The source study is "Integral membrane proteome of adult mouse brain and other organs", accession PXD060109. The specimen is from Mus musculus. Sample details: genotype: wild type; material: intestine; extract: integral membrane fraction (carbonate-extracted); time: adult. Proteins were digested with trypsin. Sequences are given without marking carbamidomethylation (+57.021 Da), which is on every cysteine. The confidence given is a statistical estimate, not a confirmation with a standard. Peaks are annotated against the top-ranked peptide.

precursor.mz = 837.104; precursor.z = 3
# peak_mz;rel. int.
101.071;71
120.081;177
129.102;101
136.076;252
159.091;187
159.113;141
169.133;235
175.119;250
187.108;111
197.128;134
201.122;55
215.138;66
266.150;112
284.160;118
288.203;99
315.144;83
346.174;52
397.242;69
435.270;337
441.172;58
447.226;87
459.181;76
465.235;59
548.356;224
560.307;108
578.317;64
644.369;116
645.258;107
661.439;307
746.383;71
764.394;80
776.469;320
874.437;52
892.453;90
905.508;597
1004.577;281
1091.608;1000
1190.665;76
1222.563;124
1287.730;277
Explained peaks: 1091.608: y9 | 905.508: y7 | 435.270: y3 | 776.469: y6 | 661.439: y5 | 1004.577: y8 | 1287.730: y11 | 136.076: imm. Y | 175.119: y1 | 169.133: internal PV-CO | 548.356: y4 | 159.091: imm. W | 120.081: imm. F | 159.113: internal VS-CO | 197.128: internal PV | 1222.563: b11 | 284.160: internal PVS | 644.369: y11^2+ | 266.150: internal PVS-H2O | 187.108: internal VS | 560.307: b5-H2O | 288.203: y2 | 892.453: b7 | 447.226: b4-H2O | 315.144: internal WQ | 764.394: b6 | 746.383: b6-H2O | 101.071: imm. Q | 215.138: internal LT | 578.317: b5 | 465.235: b4 | 201.122: internal SL | 346.174: b3-H2O
Best candidate: YSLTLWQGASDPVSVEDLLFIR
Reliability: secure
Elemental formula: C116H177N27O35
Calculated mass: 2508.2900 Da
Share of listed intensity explained: 92%
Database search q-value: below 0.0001
Protein: Protein FAM151A (Fam151a, Q8QZW3)
Protein positions: 272-293
Protein's organism: Mus musculus
Neutral mass: 2508.290 Da
Order taken from the database: Y1-T4, G8-D11, P12-V13